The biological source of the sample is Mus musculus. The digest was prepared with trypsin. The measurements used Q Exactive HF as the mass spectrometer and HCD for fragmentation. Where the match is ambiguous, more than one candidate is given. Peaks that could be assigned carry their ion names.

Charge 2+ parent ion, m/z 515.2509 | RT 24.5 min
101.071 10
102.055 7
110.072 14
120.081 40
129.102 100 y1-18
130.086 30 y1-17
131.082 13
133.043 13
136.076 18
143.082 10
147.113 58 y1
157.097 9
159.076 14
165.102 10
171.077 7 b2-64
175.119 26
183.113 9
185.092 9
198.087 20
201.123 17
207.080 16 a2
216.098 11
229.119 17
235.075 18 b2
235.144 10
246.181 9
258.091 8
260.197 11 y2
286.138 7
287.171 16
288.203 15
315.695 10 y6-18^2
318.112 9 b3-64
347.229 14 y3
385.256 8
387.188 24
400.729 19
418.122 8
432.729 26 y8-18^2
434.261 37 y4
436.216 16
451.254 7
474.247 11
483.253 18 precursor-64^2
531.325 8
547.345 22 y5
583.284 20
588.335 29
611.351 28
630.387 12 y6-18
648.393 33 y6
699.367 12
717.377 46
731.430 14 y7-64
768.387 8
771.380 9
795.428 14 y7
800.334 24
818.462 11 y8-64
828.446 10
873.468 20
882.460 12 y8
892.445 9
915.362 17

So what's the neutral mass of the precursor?
1028.487 Da, obtained as 2 × (m/z − 1.00728).

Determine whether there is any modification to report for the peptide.
Yes, specifically oxidation on M1 and oxidation on M3.

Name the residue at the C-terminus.
Lysine (K)

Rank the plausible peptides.
- M[+15.9949]SM[+15.9949]TLSSLK: 99%
Likely co-fragmented peptide: LDGC[+57.0215]FSSSR (2+, m/z 514.73): y1 175.12, b2 229.12, b3 286.14, y4 436.22, y5 583.28, y7 800.33, y8 915.36